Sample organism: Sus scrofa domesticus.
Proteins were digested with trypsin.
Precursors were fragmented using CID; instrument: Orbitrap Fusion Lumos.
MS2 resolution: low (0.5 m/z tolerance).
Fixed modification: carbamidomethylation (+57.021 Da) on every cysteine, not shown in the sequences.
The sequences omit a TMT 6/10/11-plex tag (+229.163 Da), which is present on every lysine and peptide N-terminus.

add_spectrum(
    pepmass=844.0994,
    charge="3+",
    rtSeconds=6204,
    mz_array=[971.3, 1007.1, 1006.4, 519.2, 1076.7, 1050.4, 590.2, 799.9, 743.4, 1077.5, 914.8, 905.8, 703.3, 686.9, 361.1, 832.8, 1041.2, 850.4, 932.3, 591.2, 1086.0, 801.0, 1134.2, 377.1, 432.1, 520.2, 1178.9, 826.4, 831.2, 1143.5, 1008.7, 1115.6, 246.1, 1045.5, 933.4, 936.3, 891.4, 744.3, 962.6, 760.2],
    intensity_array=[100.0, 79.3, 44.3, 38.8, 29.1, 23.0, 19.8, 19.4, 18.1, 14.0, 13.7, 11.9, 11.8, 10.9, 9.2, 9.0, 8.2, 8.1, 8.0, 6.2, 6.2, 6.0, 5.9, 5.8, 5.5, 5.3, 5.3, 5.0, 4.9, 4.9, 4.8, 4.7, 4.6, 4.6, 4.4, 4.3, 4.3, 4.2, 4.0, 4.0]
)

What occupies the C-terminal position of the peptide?
It is arginine (R).

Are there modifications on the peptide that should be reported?
The answer is no.

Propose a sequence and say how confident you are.
FPEDGPELEEILTQLASADAR
Est. probability: 99%
Alternative assignments: n/a

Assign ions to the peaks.
y2	246.1
y3	361.1
b1	377.1
y4	432.1
y5	519.2
y5 isotope	520.2
y6	590.2
y6 isotope	591.2
b10++	686.9
y7	703.3
b11++	743.4
b12++	799.9
b13++	850.4
b14-H2O++ or b14-NH3++	905.8
b14++	914.8
y9	932.3
y9 isotope	933.4
b15++	971.3
b16++	1006.4
y10	1045.5
b17++	1050.4
b18-H2O++	1076.7
b18++	1086.0
b19-H2O++	1134.2
b19++	1143.5

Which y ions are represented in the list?
y2, y3, y4, y5, y6, y7, y9 and y10.

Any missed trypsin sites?
No.

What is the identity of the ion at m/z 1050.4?
The signal at m/z 1050.4 is annotated b17++: the first 17 residues (FPEDGPELEEILTQLAS), charge 2+.